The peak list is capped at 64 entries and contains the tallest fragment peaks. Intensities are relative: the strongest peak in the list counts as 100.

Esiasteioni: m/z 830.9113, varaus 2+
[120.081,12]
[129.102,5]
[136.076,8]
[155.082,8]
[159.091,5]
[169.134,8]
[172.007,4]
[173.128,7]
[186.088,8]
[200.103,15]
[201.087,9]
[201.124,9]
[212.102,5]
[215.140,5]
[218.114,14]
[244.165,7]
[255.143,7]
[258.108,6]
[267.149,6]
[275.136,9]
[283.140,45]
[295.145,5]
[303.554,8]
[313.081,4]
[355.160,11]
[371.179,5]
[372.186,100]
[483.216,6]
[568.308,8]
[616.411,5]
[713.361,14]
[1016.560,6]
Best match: SIAQYWLGC[+71.0371]PVPGQA
Confidence: 90%
Other contenders: none in contention
Mass error: +0.1 ppm | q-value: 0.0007 | Protein: Vitronectin (VTN, Q3ZBS7) | Stretches of unproven order: S1-I2, A3-C9, P10-V11, Q14-A15
Assignments: y4 372.19, PGQ internal 283.14, y2-H2O 200.10, y2 218.11, y4-NH3 355.16, y2-NH3 201.09, b2 201.12, y3 275.14, y6 568.31, Y immonium 136.08, PG internal 155.08, GQ internal 186.09, a3 244.17, a2 173.13, y3-NH3 258.11, W immonium 159.09

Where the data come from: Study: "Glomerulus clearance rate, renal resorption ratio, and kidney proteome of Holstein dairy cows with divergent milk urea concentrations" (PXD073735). The sample was obtained from Bos taurus. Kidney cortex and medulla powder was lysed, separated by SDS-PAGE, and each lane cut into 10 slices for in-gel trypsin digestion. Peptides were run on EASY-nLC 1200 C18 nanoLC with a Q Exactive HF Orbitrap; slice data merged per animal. Conditions of this sample: strain: German Holstein; material: kidney cortex and medulla; medium: total mixed ration, 15% crude protein. The proteins had been digested by trypsin. Spectrometer: Q Exactive HF.